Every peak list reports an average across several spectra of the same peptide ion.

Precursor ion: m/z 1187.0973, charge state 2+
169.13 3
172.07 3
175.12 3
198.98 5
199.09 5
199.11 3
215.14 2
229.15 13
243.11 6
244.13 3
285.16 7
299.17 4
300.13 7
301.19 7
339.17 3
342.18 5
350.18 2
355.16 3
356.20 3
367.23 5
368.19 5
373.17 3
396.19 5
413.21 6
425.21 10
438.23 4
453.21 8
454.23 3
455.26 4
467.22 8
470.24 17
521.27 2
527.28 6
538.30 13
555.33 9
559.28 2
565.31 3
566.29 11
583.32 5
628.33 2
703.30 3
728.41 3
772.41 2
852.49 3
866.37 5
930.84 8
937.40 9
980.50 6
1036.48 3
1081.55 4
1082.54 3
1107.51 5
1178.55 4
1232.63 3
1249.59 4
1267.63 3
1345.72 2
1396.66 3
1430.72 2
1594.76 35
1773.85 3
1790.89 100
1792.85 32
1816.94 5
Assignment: AVQNGIPVPTFAAAVAYYDSYR, probability 99%
Modifications: none
Calculated monoisotopic mass: 2372.1801 Da
Explained intensity: 63%
Bond coverage: 15 of 21
Identified fragments:
- y1, 175.12
- y3, 425.21
- y5, 703.30
- y6, 866.37
- y7, 937.40
- y8, 1036.48
- y9, 1107.51
- y10, 1178.55
- y11, 1249.59
- y12, 1396.66
- y14, 1594.76
- y16, 1790.89
- b3, 299.17
- b4, 413.21
- b5, 470.24
- b6, 583.32
- y16-NH3, 1773.85
- b4-NH3, 396.19
- b5-NH3, 453.21
- b6-H2O, 565.31
- b6-NH3, 566.29
- b18-NH3, 1816.94
- a6, 555.33
- NG internal, 172.07
- PT internal, 199.11
- QN internal, 243.11
- NGI internal, 285.16
- QNG internal, 300.13
- VQN internal, 342.18
- GIPV internal, 367.23
- PTFAAA internal, 559.28

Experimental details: Species: Escherichia coli. Peptides were fragmented with HCD.